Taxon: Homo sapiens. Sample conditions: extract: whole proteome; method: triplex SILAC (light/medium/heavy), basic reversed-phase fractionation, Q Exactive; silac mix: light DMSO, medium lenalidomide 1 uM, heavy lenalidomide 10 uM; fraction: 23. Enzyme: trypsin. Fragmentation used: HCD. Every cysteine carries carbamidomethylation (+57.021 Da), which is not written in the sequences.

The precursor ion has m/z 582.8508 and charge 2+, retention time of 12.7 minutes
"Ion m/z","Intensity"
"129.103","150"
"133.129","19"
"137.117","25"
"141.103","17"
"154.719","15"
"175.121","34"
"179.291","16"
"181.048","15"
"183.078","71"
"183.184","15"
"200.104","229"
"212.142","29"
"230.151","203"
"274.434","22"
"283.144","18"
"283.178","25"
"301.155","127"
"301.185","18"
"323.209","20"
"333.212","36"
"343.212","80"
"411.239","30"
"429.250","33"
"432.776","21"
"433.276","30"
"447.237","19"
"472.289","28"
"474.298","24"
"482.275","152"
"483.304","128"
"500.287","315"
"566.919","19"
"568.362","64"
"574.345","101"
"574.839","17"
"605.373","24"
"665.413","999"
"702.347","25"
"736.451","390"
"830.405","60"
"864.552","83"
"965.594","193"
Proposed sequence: AQTKAPPKPAR
Probability: 99%
Not ruled out: none in contention
PTMs: none; Mass error: +8.2 ppm; Matched intensity: 86%; Bond coverage: 7 of 10; Source protein: Nucleolar and coiled-body phosphoprotein 1 (NOLC1, Q14978); Residues whose order the peaks leave open: A1-Q2, P7-K8, P9-A10
Peak annotations: 175.121 (y1) | 183.078 (b2-17) | 200.104 (b2) | 212.142 (internal-TK-18) | 230.151 (internal-TK) | 283.144 (b3-18) | 301.155 (b3) | 323.209 (internal-PPK) | 333.212 (y6^2) | 343.212 (y3) | 411.239 (b4-18) | 429.250 (b4) | 432.776 (y8^2) | 472.289 (a5) | 474.298 (y9-18^2) | 482.275 (b5-18) | 483.304 (y9^2) | 500.287 (b5) | 568.362 (y5) | 574.345 (precursor-17^2) | 665.413 (y6) | 736.451 (y7) | 864.552 (y8) | 965.594 (y9)